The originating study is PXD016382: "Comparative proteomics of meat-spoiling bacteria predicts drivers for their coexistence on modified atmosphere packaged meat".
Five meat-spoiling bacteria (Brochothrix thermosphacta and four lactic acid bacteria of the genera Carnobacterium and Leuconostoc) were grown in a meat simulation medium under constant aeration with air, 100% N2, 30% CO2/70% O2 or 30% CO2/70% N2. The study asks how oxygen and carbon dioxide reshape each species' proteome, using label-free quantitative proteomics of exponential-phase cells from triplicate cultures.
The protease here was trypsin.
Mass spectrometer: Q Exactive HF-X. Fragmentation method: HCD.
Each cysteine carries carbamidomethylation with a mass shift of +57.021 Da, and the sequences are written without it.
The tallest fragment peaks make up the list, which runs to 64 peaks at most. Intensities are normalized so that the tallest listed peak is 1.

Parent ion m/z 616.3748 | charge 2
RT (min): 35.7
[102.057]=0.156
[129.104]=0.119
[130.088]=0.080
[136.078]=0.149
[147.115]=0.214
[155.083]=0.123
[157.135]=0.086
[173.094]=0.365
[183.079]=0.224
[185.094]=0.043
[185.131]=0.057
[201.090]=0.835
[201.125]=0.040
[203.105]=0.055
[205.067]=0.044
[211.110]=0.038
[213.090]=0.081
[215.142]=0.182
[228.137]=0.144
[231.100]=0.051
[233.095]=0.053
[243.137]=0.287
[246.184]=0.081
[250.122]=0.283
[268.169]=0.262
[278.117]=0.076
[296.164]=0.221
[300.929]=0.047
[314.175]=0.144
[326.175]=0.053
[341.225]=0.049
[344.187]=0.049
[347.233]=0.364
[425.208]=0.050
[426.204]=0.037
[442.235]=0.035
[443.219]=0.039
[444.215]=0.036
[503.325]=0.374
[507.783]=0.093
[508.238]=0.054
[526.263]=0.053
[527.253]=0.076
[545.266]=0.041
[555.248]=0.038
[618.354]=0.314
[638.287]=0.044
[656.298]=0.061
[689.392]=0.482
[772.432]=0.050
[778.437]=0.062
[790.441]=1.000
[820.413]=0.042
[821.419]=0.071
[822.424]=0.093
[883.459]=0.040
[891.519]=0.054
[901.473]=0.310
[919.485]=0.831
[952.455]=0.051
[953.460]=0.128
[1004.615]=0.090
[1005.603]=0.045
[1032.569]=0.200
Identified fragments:
ion	m/z
y1	147.115
y7	778.437
y8	891.519
y9	1004.615
b2	228.137
b3	341.225
y1-H2O	129.104
y1-NH3	130.088
b2-NH3	211.110
Call: VQLITTVDSKK
Probability correct: 90%
Modified residues: none
Monoisotopic mass: 1230.7184 Da
Share of listed intensity explained: 9%
Cleavages seen: 4 of 10
Protein match: Cell shape-determining protein MreC (mreC, A0AAW8RB56)
Location: 171-181
Protein's organism: Carnobacterium divergens
Looks chimeric with: EAIETADGVTVK/2 at m/z 616.83, with b2 201.090, y2 246.184, b3 314.175, y3 347.233, b4 443.219, y5 503.325, y6 618.354, y7 689.392, y8 790.441, y9 919.485, y10 1032.569